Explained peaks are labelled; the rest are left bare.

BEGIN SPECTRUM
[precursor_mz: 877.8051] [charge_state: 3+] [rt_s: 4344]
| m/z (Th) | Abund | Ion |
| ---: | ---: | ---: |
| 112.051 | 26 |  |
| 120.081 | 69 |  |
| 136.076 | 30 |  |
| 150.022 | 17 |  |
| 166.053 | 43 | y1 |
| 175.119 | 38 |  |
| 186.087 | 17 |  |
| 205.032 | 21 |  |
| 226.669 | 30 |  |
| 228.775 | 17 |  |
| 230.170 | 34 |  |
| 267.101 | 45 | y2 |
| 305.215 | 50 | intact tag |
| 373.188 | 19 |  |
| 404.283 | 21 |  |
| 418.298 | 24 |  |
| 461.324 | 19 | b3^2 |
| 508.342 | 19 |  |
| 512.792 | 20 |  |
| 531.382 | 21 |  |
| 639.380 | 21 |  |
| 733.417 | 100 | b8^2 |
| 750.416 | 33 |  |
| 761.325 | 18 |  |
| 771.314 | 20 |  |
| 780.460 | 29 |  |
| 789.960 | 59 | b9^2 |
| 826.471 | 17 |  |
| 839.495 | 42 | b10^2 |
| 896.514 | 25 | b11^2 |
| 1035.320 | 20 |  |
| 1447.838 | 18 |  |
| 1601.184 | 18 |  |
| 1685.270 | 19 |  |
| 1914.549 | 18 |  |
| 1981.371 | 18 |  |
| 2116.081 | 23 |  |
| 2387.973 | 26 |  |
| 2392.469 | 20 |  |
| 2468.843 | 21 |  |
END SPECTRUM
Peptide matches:
* (+304.21)-ALK(+304.21)NNSNDIVNAIM(+15.99)ELTM(+15.99) | fairly high
Modified residues: a TMTpro tag on the N-terminus, a TMTpro tag on K3, oxidation on M14 and oxidation on M18 | Molecular formula: C99[13C]14H193N25[15N]4O37S2 | Monoisotopic mass: 2630.3905 Da | Explained intensity: 33% | Neutral mass: 2630.393 Da

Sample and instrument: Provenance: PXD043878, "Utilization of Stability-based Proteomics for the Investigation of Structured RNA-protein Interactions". organism=Homo sapiens. Sample conditions: strain: LNCaP; material: nuclear lysate. Digestion: trypsin. The mass spectrometer used was Orbitrap Exploris 480, with HCD as the fragmentation method.